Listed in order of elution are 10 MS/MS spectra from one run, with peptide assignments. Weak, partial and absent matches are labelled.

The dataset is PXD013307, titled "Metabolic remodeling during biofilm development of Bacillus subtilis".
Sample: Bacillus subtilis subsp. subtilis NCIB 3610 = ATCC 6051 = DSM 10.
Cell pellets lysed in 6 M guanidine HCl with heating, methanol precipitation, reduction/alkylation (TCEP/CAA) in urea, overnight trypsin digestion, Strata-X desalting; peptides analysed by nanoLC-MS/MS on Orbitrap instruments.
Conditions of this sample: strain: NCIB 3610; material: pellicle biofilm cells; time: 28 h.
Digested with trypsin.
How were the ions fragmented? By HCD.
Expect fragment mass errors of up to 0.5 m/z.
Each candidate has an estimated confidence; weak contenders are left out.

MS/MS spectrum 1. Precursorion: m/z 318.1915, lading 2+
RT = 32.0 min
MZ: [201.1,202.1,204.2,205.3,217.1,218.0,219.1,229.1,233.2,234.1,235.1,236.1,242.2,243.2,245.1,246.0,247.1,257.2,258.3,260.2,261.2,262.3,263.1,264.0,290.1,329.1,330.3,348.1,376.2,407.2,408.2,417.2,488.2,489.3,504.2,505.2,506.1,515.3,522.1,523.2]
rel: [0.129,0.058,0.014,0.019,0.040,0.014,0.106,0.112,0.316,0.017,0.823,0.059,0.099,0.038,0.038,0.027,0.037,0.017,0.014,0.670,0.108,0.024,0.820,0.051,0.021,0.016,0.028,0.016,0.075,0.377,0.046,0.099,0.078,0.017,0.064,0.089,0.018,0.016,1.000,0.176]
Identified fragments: -
Best candidate: no confident match
Neutral mass: 634.368 Da

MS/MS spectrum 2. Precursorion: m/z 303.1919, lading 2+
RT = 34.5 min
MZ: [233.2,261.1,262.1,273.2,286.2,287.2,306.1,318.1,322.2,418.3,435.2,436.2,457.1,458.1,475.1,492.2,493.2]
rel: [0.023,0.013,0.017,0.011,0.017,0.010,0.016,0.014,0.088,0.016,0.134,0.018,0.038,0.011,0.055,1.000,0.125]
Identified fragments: -
Best candidate: none found
Neutral mass: 604.369 Da

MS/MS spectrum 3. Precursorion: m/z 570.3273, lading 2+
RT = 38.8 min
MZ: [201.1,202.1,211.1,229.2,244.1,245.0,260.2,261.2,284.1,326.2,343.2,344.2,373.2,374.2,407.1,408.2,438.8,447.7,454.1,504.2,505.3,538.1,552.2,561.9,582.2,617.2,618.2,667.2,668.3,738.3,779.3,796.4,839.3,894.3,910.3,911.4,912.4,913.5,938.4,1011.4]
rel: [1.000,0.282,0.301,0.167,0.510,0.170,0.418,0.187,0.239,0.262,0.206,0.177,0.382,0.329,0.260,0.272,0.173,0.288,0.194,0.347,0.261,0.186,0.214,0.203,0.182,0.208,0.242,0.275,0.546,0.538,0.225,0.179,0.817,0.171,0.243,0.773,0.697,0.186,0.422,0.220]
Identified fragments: -
Best candidate: unidentified
Neutral mass: 1138.640 Da

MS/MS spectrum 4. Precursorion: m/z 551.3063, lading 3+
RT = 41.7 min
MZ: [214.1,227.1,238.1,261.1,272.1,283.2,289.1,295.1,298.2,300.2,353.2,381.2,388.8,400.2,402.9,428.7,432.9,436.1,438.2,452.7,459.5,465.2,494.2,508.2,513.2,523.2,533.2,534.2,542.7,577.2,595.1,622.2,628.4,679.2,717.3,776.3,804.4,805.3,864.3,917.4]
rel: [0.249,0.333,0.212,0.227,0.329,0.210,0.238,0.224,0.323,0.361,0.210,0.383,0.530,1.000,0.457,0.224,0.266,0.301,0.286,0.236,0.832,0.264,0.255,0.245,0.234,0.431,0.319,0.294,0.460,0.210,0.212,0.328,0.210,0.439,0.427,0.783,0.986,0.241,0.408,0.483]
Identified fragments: -
Best candidate: no peptide assigned
Neutral mass: 1650.897 Da

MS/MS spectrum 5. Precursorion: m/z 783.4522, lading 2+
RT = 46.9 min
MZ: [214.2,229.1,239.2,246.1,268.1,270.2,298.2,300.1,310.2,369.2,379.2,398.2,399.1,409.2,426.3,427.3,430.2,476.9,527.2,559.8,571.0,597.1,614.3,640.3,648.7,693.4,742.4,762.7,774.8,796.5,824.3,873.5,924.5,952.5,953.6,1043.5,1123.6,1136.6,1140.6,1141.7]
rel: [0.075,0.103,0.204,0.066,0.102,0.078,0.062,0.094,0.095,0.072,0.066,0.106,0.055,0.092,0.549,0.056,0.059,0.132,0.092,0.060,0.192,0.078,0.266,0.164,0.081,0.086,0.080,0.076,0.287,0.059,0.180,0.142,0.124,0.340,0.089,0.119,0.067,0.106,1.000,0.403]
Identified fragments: -
Best candidate: no peptide assigned
Neutral mass: 1564.890 Da

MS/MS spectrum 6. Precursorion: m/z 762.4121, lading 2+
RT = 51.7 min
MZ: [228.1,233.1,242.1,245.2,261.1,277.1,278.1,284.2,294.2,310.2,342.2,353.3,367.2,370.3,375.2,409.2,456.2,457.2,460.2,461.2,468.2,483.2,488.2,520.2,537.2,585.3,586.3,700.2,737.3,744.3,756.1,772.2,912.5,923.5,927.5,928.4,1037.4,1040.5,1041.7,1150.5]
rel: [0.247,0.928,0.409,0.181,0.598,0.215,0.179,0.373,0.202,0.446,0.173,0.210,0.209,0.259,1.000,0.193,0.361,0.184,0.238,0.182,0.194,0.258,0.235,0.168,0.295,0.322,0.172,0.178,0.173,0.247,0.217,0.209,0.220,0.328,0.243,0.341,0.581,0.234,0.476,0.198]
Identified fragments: -
Best candidate: unidentified
Neutral mass: 1522.810 Da

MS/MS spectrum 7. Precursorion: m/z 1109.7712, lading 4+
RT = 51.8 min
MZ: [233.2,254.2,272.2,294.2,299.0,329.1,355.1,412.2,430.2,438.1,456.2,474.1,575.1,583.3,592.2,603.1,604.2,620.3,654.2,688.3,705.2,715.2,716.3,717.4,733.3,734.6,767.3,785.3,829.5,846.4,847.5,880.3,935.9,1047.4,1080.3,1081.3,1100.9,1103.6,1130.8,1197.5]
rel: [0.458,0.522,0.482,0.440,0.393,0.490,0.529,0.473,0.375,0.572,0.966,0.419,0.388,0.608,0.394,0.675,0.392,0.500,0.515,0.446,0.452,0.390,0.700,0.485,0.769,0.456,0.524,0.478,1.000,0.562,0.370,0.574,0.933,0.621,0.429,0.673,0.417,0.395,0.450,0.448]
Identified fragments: -
Best candidate: unknown
Neutral mass: 4435.056 Da

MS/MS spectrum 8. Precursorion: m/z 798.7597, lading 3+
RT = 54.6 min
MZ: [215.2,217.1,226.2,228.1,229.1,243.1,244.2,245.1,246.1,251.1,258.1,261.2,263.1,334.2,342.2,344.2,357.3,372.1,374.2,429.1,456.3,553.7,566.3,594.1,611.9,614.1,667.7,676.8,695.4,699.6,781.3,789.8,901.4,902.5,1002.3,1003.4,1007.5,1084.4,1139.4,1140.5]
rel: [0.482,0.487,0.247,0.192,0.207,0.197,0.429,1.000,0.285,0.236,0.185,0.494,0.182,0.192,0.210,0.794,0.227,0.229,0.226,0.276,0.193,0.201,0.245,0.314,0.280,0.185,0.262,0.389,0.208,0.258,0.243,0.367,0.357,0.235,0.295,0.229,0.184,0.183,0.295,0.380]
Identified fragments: -
Best candidate: unassigned
Neutral mass: 2393.257 Da

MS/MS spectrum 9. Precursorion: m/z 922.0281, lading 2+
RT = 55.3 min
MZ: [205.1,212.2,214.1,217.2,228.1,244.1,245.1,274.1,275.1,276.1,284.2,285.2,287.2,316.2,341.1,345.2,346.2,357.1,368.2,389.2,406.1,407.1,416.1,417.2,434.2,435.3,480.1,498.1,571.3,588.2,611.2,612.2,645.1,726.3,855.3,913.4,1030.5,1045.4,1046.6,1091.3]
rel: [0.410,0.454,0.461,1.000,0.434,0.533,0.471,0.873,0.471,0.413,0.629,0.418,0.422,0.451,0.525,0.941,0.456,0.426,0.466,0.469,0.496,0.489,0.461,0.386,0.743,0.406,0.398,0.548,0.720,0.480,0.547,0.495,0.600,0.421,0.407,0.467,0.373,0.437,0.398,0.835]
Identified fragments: -
Best candidate: not identified
Neutral mass: 1842.042 Da

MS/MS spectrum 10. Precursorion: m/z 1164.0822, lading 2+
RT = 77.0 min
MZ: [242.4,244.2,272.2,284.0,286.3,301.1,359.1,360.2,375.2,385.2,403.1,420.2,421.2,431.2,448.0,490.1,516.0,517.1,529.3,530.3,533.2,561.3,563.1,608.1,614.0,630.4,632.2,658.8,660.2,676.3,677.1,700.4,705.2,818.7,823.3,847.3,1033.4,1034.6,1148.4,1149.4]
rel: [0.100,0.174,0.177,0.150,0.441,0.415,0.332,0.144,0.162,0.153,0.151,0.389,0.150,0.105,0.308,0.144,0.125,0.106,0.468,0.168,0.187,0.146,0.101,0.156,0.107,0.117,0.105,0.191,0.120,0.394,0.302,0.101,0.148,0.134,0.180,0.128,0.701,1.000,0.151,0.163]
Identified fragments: b2 = 244.2 | y2 = 272.2 | b3 = 301.1 | y3 = 359.1 | b4 = 448.0 | y5 = 529.3 | y5 isotope = 530.3 | a5 = 533.2 | b5 = 561.3 | y6 or b6 = 676.3 | a7 = 705.2 | y7 = 823.3 | y9 = 1033.4 | y10 = 1148.4
Best candidate: WGGFIDGVAEFDPLFFGISPR
How sure: weak
Competing matches: WGGFIDGIADFDPLFFGISPR, weak
More than one peptide fits the precursor and some of the fragments.
Neutral mass: 2326.150 Da